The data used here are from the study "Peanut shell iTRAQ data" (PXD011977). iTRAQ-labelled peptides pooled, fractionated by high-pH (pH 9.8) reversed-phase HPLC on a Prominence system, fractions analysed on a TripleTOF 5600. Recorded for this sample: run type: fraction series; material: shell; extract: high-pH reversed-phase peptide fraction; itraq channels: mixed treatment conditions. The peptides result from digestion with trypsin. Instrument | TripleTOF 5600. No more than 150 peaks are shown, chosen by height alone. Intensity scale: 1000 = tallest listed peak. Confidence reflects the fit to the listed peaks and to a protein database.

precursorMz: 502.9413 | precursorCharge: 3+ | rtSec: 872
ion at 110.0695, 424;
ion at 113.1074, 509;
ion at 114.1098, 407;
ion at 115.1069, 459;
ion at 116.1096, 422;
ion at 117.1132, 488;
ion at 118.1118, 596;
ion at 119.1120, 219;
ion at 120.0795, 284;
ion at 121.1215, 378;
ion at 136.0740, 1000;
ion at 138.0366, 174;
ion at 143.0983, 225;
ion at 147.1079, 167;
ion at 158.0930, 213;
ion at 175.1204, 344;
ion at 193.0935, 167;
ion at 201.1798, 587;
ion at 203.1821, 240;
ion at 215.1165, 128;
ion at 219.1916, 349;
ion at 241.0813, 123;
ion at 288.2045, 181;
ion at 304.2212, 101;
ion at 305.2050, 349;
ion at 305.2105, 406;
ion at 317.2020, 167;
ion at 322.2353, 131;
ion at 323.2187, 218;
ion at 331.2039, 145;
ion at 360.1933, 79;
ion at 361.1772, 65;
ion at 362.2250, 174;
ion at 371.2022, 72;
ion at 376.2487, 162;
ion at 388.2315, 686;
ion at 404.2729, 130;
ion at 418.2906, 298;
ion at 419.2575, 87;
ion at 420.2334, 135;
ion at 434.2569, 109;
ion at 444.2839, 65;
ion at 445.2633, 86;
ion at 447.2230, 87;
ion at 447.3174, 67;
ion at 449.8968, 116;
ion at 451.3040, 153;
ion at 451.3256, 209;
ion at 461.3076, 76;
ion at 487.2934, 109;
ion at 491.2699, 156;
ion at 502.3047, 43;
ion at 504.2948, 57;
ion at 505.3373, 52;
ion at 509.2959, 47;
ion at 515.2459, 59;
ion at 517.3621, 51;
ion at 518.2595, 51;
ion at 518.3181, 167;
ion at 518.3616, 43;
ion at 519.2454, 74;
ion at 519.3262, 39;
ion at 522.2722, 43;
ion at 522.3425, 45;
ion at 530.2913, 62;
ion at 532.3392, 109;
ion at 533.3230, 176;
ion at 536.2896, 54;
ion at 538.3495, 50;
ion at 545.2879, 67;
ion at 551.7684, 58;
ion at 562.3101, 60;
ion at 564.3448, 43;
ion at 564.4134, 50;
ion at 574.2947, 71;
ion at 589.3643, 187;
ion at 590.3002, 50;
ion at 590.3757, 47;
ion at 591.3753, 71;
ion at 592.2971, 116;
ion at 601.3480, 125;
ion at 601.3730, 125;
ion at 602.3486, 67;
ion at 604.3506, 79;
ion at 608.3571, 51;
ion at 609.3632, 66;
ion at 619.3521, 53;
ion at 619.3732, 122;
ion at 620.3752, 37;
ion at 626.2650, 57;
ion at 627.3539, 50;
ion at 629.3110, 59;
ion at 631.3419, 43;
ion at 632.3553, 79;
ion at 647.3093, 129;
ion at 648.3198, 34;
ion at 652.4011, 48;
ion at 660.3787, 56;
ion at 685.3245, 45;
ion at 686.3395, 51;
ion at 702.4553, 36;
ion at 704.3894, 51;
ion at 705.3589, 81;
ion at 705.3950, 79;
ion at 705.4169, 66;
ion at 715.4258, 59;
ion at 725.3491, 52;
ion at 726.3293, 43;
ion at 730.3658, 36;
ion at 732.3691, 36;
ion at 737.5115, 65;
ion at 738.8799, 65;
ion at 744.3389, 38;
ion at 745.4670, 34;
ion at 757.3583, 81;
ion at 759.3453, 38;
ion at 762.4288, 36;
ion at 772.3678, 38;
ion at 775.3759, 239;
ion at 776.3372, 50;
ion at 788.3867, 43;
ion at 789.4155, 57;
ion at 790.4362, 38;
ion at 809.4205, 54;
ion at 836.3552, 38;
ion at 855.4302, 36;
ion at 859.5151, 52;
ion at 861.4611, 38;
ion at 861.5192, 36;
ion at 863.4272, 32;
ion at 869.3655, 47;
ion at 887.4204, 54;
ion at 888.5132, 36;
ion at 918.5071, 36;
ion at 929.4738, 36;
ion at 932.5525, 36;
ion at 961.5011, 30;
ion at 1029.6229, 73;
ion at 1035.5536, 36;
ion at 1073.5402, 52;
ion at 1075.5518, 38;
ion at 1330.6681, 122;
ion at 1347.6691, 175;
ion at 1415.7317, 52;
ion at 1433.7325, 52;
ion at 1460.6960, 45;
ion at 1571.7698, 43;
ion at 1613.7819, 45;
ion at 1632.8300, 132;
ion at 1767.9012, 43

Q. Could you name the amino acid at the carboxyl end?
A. R, arginine.

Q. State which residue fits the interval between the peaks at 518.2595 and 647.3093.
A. gap=129.0498; residue=glutamate (E); residue mass=129.0426

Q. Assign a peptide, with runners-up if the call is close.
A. [+304.2054]-LNSLQEASGGAR
Match probability: 0.99

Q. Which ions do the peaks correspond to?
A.
- tag reporter, 118.1118
- tag reporter, 113.1074
- tag reporter, 117.1132
- tag reporter, 115.1069
- tag reporter, 116.1096
- tag reporter, 114.1098
- cleaved tag, 305.2105
- tag reporter, 121.1215
- y1, 175.1204
- b1, 418.2906
- y8, 775.3759
- tag reporter, 119.1120
- y1-NH3, 158.0930
- y7, 647.3093
- y5-H2O 2+, 215.1165
- b3-H2O, 601.3730
- b3, 619.3732
- b2, 532.3392
- y5, 447.2230
- y8-H2O, 757.3583
- y4, 360.1933
- a3, 591.3753
- b4-NH3, 715.4258
- y7-H2O, 629.3110
- y6, 518.2595
- b3 M+1, 620.3752

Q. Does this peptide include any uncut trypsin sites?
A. Count: 0.

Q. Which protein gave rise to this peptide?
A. Acetyltransferase component of pyruvate dehydrogenase complex (Ahy_B09g095838, A0A444XGN0), residues 357 to 368; number of other genes with the same peptide: 1.

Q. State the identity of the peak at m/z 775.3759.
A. At m/z 775.3759 the ion is y8, which denotes the last 8 residues (QEASGGAR), charge 1+.

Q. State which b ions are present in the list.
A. b1, b2 and b3.